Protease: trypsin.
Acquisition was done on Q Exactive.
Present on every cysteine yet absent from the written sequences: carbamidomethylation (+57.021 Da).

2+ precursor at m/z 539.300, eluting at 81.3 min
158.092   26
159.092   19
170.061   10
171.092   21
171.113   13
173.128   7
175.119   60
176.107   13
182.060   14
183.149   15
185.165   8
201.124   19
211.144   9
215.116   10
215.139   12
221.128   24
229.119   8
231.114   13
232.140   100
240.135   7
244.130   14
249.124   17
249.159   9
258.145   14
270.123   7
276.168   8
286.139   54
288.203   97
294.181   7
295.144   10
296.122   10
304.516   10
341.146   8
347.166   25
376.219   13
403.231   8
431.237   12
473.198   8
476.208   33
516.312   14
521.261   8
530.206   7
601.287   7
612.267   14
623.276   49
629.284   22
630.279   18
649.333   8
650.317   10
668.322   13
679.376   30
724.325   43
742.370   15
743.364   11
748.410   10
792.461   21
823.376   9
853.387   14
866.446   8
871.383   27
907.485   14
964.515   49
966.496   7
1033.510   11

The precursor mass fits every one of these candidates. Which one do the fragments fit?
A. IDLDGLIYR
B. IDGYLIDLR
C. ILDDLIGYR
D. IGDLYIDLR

The answer is D, IGDLYIDLR. Tally of matched b and y ions: 3 for A, 8 for B, 2 for C and 10 for D.

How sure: confident, 99%
Fragment ions:
| m/z | ion |
|---|---|
| 288.203 | y2 |
| 175.119 | y1 |
| 286.139 | b3 |
| 964.515 | y8 |
| 679.376 | y5 |
| 158.092 | y1-NH3 |
| 792.461 | y6 |
| 258.145 | a3 |
| 907.485 | y7 |
| 516.312 | y4 |
| 171.113 | b2 |
| 403.231 | y3 |